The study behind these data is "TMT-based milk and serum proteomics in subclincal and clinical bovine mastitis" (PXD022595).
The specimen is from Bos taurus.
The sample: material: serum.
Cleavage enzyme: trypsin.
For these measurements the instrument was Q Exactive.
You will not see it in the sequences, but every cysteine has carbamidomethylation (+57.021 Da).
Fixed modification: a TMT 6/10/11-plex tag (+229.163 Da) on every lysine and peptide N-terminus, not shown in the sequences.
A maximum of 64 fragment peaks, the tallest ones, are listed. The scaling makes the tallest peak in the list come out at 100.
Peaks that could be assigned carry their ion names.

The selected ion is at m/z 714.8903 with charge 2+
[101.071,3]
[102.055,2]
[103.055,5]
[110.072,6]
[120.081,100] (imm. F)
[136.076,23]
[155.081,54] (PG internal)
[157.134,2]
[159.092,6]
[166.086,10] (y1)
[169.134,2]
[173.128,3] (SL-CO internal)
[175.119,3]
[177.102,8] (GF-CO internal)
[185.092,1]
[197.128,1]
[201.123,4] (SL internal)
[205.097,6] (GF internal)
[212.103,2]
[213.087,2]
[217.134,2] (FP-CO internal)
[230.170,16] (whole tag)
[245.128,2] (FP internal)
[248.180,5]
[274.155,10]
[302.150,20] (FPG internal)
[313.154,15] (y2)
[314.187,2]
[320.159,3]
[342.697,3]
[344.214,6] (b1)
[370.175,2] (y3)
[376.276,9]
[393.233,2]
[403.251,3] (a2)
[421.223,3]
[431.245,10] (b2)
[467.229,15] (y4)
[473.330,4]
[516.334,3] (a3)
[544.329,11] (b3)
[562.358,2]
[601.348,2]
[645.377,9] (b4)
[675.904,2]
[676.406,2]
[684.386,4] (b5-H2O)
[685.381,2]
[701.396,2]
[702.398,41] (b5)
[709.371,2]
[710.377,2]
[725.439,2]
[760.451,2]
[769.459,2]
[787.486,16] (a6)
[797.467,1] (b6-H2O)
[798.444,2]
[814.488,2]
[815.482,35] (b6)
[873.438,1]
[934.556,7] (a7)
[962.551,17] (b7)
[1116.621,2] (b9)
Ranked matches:
* NSLTGLFPGFF (confident)
Chemical formula: C67[13C]4H102N13[15N]O17 | Monoisotopic mass: 1427.7652 Da | Cleavages seen: 10 of 10 | From protein: Leucine rich alpha-2-glycoprotein 1 (LRG1, A0AAA9TBW3) | Organism: Bos taurus | Observed mass: 1427.766 Da